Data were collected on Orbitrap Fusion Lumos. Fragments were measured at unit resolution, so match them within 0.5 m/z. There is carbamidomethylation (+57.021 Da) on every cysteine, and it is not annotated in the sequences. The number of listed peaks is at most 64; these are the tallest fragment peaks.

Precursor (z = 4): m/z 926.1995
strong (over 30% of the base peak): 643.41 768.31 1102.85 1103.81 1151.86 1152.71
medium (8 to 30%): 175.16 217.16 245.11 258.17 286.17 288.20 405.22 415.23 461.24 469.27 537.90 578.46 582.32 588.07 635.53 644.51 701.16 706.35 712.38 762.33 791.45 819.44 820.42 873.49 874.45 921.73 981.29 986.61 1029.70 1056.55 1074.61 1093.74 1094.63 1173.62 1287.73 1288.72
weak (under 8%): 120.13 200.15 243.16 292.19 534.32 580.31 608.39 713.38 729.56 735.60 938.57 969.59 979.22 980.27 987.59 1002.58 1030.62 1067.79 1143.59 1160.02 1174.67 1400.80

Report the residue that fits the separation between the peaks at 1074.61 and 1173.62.
The spacing comes out at 99.01. That corresponds to valine (V), residue mass 99.07.

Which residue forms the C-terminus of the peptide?
Arginine, symbol R.

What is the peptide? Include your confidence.
- DGIEPGHIPGTVNIPFTDFLSQEGLEKS(ph)PEEIR [95%]

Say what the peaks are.
| m/z | ion |
|---|---|
| 120.13 | imm F |
| 175.16 | y1 |
| 258.17 | a3 |
| 286.17 | b3 |
| 288.20 | y2 |
| 415.23 | b4 |
| 534.32 | y8^2 |
| 537.90 | b11^2 |
| 643.41 | y5 |
| 701.16 | b14^2 |
| 706.35 | b7 |
| 712.38 | y6-98 |
| 713.38 | y6-98+i |
| 768.31 | y19^3 |
| 791.45 | a8 or y13^2 |
| 819.44 | b8 |
| 820.42 | b8+i |
| 873.49 | b17^2 |
| 938.57 | y7 |
| 969.59 | y8-98 |
| 979.22 | y16^2 |
| 1029.70 | y17^2 |
| 1056.55 | b11-18 |
| 1074.61 | b11 |
| 1102.85 | y18^2 or y19-98^2 |
| 1151.86 | y19^2 |
| 1173.62 | b12 |
| 1174.67 | b12+i |
| 1287.73 | b13 |
| 1288.72 | b13+i |
| 1400.80 | b14 |

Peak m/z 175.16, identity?
The signal at m/z 175.16 is annotated y1: the last residue (R), charge 1+.

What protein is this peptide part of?
3-mercaptopyruvate sulfurtransferase (MPST, P25325), residues 198 to 230.

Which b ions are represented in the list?
b3, b4, b7, b8, b11, b12, b13, b14 and b17.

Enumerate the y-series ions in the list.
y1, y2, y5, y7, y8, y16, y17 and y19.